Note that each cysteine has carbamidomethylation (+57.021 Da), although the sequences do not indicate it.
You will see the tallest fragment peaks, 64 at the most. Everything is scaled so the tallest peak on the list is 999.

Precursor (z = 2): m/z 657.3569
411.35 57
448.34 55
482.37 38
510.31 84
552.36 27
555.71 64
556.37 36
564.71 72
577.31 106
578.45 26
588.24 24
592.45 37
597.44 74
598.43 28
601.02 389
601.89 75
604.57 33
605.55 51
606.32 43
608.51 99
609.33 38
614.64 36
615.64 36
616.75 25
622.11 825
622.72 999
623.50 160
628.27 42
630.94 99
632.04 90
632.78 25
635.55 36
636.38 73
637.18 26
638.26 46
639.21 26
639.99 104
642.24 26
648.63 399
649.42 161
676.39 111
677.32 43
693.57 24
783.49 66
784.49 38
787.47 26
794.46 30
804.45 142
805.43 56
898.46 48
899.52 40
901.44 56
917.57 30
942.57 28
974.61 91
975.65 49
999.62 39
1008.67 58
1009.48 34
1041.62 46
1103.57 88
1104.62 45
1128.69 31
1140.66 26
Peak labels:
| m/z | ion |
|---|---|
| 448.34 | y4 |
| 577.31 | y5 +E |
| 676.39 | y6 +V |
| 804.45 | y7 +Q |
| 917.57 | y8 +L |
| 974.61 | y9 +G |
| 1103.57 | y10 +E |
| 601.02 | y11++ +P |
| 510.31 | b5 |
| 787.47 | y7-NH3 |
| 482.37 | a5 |
| 648.63 | p-H2O++ |
| 578.45 | y5 isotope |
| 677.32 | y6 isotope |
| 805.43 | y7 isotope |
| 975.65 | y9 isotope |
| 1104.62 | y10 isotope |
Match: LPEGLQVETTAR
Certainty: high
Close rivals: nothing close
Formula: C56H96N16O20
Calculated mass: 1312.6987 Da
Share of listed intensity explained: 30%
Backbone bonds with an ion: 8 of 11
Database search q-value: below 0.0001
Observed mass: 1312.699 Da
Order taken from the database: T9-R12

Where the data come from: Biological source: Eubacterium limosum. Conditions of this sample: strain: ATCC 8486; material: cells; medium: defined medium with 50 mM proline betaine; treatment: growth substrate proline betaine. The peptides come from proteins digested with trypsin. The data come from Orbitrap Fusion. Expect fragment mass errors of up to 0.5 m/z.